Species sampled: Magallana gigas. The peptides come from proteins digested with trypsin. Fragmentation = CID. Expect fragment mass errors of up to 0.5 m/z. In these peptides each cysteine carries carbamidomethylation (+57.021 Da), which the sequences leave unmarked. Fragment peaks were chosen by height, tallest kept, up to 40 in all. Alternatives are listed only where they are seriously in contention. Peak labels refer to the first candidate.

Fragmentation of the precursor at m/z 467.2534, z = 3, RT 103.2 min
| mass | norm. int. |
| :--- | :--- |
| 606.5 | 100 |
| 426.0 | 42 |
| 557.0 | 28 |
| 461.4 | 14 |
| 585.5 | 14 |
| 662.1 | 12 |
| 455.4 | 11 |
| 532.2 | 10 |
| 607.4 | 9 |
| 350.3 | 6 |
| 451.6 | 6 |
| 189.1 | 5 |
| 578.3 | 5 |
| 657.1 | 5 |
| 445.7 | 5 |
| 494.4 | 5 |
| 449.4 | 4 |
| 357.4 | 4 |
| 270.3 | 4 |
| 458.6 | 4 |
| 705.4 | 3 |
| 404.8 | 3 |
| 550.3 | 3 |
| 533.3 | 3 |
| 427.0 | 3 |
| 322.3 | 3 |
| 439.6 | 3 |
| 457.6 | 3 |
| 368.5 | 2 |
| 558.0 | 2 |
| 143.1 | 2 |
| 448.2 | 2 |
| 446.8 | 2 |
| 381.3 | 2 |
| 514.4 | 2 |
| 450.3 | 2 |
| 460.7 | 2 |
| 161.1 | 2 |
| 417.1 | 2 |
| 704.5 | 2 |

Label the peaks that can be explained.
606.5 is y10++ | 426.0 is y7++ | 557.0 is y9++ | 461.4 is p-H2O+++ | 532.2 is b5-H2O+ | 189.1 is b2+ | 657.1 is y11++ | 494.4 is y4+ | 270.3 is b3-H2O+ | 550.3 is b5+ | 533.3 is b5-H2O+ M+1 | 368.5 is y6++

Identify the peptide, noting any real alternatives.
{"STVFDDKILSFK": "99%"}

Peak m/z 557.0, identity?
m/z 557.0 corresponds to y9++, i.e. the last 9 residues (FDDKILSFK), charge 2+.

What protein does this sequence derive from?
Vitellogenin (A0A8W8LNZ3), residues 593 to 604 (shared; other genes: 2).

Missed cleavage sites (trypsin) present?
Yes, 1: after K7.

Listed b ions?
b2 and b5.